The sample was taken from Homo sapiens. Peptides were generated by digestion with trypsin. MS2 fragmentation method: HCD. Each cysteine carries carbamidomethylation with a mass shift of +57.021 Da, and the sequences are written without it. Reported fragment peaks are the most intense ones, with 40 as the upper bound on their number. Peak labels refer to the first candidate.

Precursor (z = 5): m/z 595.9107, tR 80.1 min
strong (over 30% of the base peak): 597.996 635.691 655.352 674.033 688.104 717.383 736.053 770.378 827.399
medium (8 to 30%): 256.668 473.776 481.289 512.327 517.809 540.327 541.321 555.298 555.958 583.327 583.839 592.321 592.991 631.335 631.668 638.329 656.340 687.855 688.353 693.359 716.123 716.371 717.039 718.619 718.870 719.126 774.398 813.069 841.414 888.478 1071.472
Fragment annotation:
mz,ion
512.327,a5
517.809,y8^2+
540.327,b5
583.327,y9^2+
597.996,y14^3+
635.691,y15^3+
638.329,b6-NH3
655.352,b6
674.033,y16^3+
717.039,y17^3+
736.053,y18^3+
770.378,b7
774.398,y19^3+
827.399,b8
1071.472,b10
Peptide matches:
  NLRGVDDGEDIPREMLMGIYERIRK, highly likely
Mods: none
Chemical formula: C126H211N39O40S2
Calculated monoisotopic mass: 2974.5117 Da
Precursor error: +1.8 ppm
Protein's organism: Homo sapiens
Observed mass: 2974.517 Da